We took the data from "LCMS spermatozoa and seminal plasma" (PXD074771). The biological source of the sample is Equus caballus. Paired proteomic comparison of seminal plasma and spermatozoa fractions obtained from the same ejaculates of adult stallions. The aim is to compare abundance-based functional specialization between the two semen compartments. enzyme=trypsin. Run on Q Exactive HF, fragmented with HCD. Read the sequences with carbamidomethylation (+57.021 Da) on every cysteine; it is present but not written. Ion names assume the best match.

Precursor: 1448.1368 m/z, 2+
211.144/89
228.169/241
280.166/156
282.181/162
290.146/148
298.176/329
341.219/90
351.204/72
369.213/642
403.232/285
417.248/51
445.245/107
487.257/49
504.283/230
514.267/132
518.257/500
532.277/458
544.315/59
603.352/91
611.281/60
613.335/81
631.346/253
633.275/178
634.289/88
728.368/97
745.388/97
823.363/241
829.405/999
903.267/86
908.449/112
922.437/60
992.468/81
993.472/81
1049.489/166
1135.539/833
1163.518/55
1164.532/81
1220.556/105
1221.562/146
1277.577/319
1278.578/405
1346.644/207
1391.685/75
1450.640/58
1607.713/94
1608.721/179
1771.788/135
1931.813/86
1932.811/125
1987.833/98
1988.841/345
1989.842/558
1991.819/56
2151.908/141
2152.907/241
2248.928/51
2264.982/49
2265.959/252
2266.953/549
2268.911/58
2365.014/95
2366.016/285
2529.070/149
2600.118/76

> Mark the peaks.
- 290.15: y2
- 403.23: y3
- 518.26: y4
- 829.41: y7
- 992.47: y8
- 1049.49: y9
- 1220.56: y11
- 1277.58: y12
- 1607.71: y15
- 1987.83: y18
- 298.18: b3
- 369.21: b4
- 532.28: b5
- 631.35: b6
- 745.39: b7
- 908.45: b8
- 280.17: b3-H2O
- 351.20: b4-H2O
- 514.27: b5-H2O
- 613.34: b6-H2O
- 728.37: b7-NH3
- 341.22: a4
- 504.28: a5
- 603.35: a6
- 211.14: internal PI
- 282.18: internal PIA
- 445.25: internal PIAY
- 544.32: internal PIAYV
- 993.47: y8 M+1
- 1221.56: y11 M+1
- 1278.58: y12 M+1
- 1608.72: y15 M+1

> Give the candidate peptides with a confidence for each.
SPIAYVNYGCYCGLGGNGYPVDDIDR (0.99)